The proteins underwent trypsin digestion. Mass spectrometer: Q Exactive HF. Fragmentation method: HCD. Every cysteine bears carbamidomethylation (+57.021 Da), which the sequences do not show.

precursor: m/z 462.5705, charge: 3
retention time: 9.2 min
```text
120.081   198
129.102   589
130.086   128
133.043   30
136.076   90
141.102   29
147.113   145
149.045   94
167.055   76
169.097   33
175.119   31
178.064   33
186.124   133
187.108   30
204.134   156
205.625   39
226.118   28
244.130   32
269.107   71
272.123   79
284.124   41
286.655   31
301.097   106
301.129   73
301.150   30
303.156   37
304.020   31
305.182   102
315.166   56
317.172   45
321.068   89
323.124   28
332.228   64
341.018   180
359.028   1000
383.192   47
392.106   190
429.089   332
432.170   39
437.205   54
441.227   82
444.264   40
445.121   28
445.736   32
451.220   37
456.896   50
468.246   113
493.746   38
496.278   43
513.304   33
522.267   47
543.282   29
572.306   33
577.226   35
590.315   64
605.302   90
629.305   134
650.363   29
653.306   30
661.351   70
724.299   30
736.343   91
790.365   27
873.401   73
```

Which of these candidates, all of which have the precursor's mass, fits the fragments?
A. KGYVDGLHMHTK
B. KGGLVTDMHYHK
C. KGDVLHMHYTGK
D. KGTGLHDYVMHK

Option: C; peptide: KGDVLHMHYTGK.

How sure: very strong
Matched peaks:
  129.102 y1-18
  204.134 y2
  147.113 y1
  629.305 y11^2
  186.124 b2
  130.086 y1-17
  468.246 y4
  305.182 y3
  736.343 y6
  136.076 imm(Y)
  605.302 y5
  272.123 internal GDV
  873.401 y7
  437.205 y7^2
  456.896 p-17^3
  383.192 b4-17
  317.172 b6-17^2
  496.278 b5-17
  284.124 b3-17
  432.170 internal MHY
  493.746 y8^2
  303.156 y5^2
  451.220 y4-17
  169.097 b2-17
  513.304 b5
  187.108 y2-17
  301.150 b3
  650.363 b6
  543.282 y9^2